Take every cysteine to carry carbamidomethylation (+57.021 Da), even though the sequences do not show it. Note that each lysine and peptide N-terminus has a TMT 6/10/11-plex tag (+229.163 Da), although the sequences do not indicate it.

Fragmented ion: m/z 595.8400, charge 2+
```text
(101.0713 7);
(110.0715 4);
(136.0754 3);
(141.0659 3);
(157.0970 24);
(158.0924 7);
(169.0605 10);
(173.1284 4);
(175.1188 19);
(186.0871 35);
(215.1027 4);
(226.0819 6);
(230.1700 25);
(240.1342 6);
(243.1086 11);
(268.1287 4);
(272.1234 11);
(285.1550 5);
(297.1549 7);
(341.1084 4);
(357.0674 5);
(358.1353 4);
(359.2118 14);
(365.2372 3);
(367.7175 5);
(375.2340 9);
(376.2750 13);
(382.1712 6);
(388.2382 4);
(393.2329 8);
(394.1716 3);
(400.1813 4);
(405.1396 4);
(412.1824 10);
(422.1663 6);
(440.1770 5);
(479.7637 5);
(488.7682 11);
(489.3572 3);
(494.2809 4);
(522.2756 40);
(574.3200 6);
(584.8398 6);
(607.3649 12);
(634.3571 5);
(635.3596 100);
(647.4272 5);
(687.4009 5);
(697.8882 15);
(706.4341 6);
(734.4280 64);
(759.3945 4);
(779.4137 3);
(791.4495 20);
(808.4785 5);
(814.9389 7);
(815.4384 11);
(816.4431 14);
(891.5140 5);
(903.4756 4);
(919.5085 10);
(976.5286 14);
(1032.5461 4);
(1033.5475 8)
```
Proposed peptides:
* SAWLESLR, 0.90
Theoretical neutral mass: 1189.6658 Da
Precursor mass error: -0.3 ppm
Species: Oceanidesulfovibrio marinus
Observed mass: 1189.665 Da
Residues whose order the peaks leave open: S1-A2
Peak annotations: [(158.0924, "y1-NH3"), (175.1188, "y1"), (230.1700, "tag ion"), (375.2340, "y3"), (388.2382, "b2"), (574.3200, "b3"), (687.4009, "b4"), (816.4431, "b5"), (903.4756, "b6")]

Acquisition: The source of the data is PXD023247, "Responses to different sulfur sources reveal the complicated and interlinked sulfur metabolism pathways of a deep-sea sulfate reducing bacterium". The sample was prepared from Oceanidesulfovibrio marinus. Conditions of this sample: run type: fraction series; strain: CS1; material: cells. Protease for the digest: trypsin. Recorded with HCD fragmentation (instrument: Q Exactive Plus).